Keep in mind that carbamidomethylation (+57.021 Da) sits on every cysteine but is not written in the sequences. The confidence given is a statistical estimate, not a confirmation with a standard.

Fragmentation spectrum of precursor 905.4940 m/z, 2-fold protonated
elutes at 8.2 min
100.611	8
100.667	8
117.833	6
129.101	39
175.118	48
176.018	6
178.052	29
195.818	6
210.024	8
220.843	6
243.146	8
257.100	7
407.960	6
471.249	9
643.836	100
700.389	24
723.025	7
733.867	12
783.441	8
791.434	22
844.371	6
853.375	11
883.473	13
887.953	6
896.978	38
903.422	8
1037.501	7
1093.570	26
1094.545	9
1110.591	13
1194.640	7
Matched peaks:
  175.12 y1 +R
  1110.59 y10
  791.43 y14(2+)
  471.25 b4
  700.39 b6 +KT
  1093.57 b10-NH3
  896.98 p-NH3(2+)
Peptide: VEKNKTPALEGSPQRR - good
Chemical formula: C76H132N26O25
Error: -6.8 ppm
Intensity explained: 35%
Bond coverage: 4 of 15
From protein: Small ribosomal subunit protein uS12 (rpsL, P0A4A3)
Residues the ladder does not order: V1-E2, K3-N4, K5-T6, P7-R15

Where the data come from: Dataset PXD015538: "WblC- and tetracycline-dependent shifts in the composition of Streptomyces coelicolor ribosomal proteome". The sample material stems from Streptomyces coelicolor A3(2). The sample: strain: A3(2); material: 70S ribosome fraction; genotype: wild type; treatment: untreated. Protein cleavage by trypsin. Run on Q Exactive, fragmented with HCD.